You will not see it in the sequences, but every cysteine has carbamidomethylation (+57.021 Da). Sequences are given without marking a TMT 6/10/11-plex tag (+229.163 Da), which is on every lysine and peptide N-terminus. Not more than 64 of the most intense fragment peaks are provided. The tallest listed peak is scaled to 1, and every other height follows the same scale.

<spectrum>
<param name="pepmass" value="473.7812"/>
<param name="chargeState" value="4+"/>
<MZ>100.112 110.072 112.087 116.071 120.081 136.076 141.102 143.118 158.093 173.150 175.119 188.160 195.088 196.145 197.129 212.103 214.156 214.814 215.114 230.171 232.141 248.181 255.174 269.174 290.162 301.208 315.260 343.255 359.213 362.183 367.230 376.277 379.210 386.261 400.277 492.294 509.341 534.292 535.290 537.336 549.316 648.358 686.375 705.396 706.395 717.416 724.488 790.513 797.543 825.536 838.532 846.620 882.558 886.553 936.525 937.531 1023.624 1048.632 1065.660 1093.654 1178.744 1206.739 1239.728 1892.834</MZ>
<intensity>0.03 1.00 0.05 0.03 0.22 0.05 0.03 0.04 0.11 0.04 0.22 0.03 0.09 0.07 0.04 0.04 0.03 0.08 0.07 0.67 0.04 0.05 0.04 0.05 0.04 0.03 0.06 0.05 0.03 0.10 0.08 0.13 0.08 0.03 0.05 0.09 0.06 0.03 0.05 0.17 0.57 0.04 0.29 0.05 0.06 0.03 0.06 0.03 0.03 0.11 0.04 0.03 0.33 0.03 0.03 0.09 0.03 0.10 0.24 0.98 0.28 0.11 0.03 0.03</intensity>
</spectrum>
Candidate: HKTGPNLHGLFGR
Confidence: 99%
Theoretical neutral mass: 1891.0946 Da
Explained intensity: 75%
Bond coverage: 11 of 12
Measured neutral mass: 1891.096 Da
Fragment annotation: y1 175.119 | y2 232.141 | y3 379.210 | y4 492.294 | y5 549.316 | y6 686.375 | y10²⁺ 534.292 | b1 367.230 | b2 724.488 | b3 825.536 | b4 882.558 | b6 1093.654 | b7 1206.739 | y1-NH3 158.093 | y2-NH3 215.114 | y3-NH3 362.183 | a3 797.543 | a6 1065.660 | a7 1178.744 | int. HG 195.088 | int. PN 212.103 | immonium H 110.072 | immonium R-NH3 112.087 | immonium F 120.081 | tag ion 230.171

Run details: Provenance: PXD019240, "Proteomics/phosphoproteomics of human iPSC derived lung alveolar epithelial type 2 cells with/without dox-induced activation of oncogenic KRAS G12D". The sample material stems from Homo sapiens. Experimental condition: strain: iPSC line with NKX2-1 GFP and SFTPC tdTomato reporters; material: iPSC-derived alveolar epithelial type 2 cells; genotype: doxycycline-inducible KRAS G12D in AAVS1; extract: whole proteome; tmt mix: doxycycline vs vehicle. Enzymatic digestion was performed using trypsin. MS used: Q Exactive HF-X. Fragments with a clear isotope pattern were recalculated as singly charged ions.